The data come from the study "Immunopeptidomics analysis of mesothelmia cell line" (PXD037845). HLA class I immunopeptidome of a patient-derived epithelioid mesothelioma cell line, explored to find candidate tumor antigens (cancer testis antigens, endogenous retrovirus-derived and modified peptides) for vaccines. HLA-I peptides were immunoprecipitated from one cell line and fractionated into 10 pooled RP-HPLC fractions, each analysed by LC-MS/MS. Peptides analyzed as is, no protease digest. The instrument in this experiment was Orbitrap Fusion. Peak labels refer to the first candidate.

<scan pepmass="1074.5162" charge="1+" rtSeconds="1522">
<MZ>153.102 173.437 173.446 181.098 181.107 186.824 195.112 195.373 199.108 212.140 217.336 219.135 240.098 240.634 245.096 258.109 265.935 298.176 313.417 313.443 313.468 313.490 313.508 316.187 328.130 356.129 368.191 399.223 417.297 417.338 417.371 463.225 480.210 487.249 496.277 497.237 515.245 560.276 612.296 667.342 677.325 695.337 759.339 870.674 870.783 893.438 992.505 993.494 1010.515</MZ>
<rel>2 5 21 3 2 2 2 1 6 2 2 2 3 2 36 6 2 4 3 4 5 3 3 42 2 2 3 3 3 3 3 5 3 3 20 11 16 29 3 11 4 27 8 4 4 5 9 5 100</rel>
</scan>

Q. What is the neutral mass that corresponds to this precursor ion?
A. Evaluating 1 × (m/z − 1.00728) gives 1073.509 Da.

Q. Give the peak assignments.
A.
219.135: y2
298.176: y3-H2O
316.187: y3
399.223: y4-CH4SO
463.225: y4
487.249: a4
496.277: y5-CH4SO
497.237: b4-H2O
515.245: b4
560.276: y5
612.296: b5
695.337: b6-CH4SO
759.339: b6
893.438: b8-CH4SO
1010.515: precursor-CH4SO

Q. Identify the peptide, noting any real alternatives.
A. KEQEPM[+15.9949]PTV (99%)

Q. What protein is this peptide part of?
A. Jupiter microtubule associated homolog 2 (JPT2, Q9H910), residues 152 to 160.

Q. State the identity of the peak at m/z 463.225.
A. The peak at m/z 463.225 belongs to y4, i.e. the last 4 residues (MPTV), charge 1+.

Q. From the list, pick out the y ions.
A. y2, y3, y4 and y5.

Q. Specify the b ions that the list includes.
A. b4, b5 and b6.